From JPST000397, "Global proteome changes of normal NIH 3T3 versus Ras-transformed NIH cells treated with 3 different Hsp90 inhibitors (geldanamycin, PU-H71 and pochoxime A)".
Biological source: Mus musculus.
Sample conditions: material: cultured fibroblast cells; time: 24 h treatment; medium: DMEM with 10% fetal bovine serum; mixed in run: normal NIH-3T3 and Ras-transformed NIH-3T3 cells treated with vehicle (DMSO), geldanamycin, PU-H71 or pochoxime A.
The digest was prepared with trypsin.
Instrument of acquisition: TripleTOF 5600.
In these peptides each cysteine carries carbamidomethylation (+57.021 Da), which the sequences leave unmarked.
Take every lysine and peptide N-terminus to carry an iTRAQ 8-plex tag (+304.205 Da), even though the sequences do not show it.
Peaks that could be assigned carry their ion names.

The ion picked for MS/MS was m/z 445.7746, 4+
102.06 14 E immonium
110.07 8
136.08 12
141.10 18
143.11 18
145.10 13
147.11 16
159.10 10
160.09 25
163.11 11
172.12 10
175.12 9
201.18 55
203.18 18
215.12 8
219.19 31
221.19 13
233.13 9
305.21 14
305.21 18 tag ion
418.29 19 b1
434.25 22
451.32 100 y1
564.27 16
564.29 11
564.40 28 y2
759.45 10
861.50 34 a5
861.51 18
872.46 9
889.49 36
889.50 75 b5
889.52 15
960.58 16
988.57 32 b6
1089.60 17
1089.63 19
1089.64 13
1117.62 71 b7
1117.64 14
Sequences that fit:
  IREGEVEVLK - 0.99
Modified residues: only the fixed ones | Calculated monoisotopic mass: 1779.0716 Da | Share of listed intensity explained: 43% | Bond coverage: 6 of 9 | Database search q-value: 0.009 | Source protein: Caveolae-associated protein 1 (Cavin1, O54724) | Taxon: Mus musculus | Precursor neutral mass: 1779.069 Da | Order not shown by the fragments: R2-E5